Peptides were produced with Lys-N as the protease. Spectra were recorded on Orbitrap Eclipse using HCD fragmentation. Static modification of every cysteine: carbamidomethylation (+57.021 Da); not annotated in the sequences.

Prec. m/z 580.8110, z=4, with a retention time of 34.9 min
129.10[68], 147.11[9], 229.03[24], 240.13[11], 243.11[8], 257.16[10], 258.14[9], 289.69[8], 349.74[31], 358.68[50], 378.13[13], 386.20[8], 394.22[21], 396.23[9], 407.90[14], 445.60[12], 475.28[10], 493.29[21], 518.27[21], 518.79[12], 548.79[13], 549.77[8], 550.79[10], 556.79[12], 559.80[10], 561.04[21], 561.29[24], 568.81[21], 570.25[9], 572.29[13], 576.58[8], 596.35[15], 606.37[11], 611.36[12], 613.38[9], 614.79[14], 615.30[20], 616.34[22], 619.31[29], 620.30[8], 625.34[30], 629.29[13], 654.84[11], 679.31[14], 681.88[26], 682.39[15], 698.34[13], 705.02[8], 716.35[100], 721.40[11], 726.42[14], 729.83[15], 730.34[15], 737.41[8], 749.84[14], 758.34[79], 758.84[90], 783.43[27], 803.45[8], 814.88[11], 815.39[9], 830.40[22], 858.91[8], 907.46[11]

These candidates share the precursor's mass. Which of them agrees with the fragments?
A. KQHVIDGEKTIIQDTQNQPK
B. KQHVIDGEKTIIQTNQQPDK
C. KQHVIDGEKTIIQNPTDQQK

C. Matches (b and y ions) = 13 for A, 13 for B and 16 for C.

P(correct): 0.99
Identified fragments:
129.10 → y1-H2O
147.11 → y1
240.13 → b2-NH3
243.11 → internal QN
257.16 → b2
258.14 → y2-NH3
358.68 → y6²⁺
386.20 → y3-NH3
394.22 → b3
475.28 → b4-H2O
493.29 → b4
518.27 → y4
548.79 → y19⁴⁺
559.80 → b10-H2O²⁺
568.81 → b10²⁺
570.25 → internal PTDQQ
572.29 → y15³⁺
606.37 → b5
616.34 → b11-H2O²⁺
619.31 → y5
625.34 → b11²⁺
681.88 → b12²⁺
698.34 → y6-H2O
716.35 → y6
721.40 → b6
737.41 → b13-NH3²⁺
830.40 → y7
907.46 → b8